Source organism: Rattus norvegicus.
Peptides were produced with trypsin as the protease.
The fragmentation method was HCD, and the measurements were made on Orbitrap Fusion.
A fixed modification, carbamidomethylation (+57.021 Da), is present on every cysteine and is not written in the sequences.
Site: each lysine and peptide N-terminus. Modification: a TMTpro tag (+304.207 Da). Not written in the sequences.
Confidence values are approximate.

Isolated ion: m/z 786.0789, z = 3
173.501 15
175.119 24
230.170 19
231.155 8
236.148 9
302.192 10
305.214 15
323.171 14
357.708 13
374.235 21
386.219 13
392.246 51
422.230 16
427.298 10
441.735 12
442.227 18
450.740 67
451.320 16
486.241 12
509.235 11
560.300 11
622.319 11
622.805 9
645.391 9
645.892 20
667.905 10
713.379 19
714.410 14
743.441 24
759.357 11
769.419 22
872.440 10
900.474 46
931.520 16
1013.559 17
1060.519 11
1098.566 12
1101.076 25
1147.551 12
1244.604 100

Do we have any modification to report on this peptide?
None.

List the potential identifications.
SPPQEGLVPSSTLCISHSR
Est. probability: 99%
Could also be: nothing close

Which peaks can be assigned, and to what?
y11 (1244.60); b1 (392.25); b6 (900.47); y1 (175.12); b7 (1013.56); whole tag (305.21); internal PPQ (323.17); b4 (714.41); y4 (486.24); y10 (1147.55); y6 (759.36); internal PPQEGL (622.32); internal PPQEG (509.24); y9 (1060.52); y7 (872.44); y11²⁺ (622.81)